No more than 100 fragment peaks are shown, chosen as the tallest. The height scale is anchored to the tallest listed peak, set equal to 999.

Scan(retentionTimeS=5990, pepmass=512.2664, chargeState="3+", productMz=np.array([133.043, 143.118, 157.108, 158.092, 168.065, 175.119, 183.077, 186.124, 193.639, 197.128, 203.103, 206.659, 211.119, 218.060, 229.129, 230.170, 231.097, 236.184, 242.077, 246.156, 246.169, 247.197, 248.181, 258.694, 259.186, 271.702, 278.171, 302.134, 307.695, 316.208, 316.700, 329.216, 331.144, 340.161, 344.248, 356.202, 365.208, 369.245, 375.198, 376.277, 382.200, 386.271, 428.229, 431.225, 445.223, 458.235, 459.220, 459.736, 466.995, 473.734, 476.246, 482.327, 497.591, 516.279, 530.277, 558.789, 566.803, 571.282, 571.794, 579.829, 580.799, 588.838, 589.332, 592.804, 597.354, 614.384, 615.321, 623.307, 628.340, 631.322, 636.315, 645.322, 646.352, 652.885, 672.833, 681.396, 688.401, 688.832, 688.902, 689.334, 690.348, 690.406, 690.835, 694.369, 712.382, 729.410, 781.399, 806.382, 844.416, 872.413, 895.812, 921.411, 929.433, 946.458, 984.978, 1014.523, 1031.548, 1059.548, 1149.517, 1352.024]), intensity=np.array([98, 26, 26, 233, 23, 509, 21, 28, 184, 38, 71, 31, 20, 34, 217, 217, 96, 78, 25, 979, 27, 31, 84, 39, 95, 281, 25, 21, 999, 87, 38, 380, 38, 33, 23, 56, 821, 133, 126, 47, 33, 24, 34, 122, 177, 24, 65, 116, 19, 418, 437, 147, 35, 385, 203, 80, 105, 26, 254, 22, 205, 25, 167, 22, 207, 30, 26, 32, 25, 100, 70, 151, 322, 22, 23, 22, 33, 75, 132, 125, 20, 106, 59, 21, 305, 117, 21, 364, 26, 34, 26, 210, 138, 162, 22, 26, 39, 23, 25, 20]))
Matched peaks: b3 2+ at 307.70, y2 at 246.16, b4 2+ at 365.21, y1 at 175.12, y4 at 476.25, b6 2+ at 473.73, y7 at 806.38, y6 at 646.35, b4-NH3 at 712.38, b8-H2O 2+ at 571.79, y1-NH3 at 158.09, y2-NH3 at 229.13, whole tag at 230.17, y8 at 921.41, b3-NH3 at 597.35, b8 2+ at 580.80, b7 2+ at 530.28, b1 2+ at 193.64, b5 2+ at 445.22, y5 at 589.33, b6 at 946.46, b9 2+ at 645.32, b2-NH3 at 482.33, b6-NH3 at 929.43, y3 at 375.20, b4 at 729.41, immonium C(cam) at 133.04, int(TE) at 231.10, int(TE-CO) at 203.10, b9-H2O 2+ at 636.32, y4-NH3 at 459.22, b4-H2O 2+ at 356.20, a7 at 1031.55, int(C(+57.02)GL) at 331.14, b5-NH3 at 872.41, int(C(+57.02)G) at 218.06, b3 at 614.38, y1-H2O at 157.11, y10 at 1149.52, y6-H2O at 628.34, y4-H2O at 458.24, b1 at 386.27, b7 at 1059.55, int(TEA) at 302.13
Likeliest peptide: (+229.16)-RLDDC(+57.02)GLTEAR (99%)
PTMs: a TMT 6/10/11-plex tag on the N-terminus and carbamidomethylation on C5; Elemental formula: C59[13C]4H108N19[15N]O22S; Calculated monoisotopic mass: 1533.7772 Da; Precursor error: +0.1 ppm; Bond coverage: 9 of 10; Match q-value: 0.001; Neutral mass: 1533.777 Da; Specificity: one end was not made by the enzyme; Residues whose order the peaks leave open: L2-D3

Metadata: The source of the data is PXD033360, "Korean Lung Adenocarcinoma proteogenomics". Sample origin: Homo sapiens. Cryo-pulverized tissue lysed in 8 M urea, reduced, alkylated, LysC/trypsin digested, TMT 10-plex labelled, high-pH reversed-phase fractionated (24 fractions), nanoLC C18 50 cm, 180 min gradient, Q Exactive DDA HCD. Cleaved with trypsin. MS instrument: Q Exactive | fragmentation: HCD.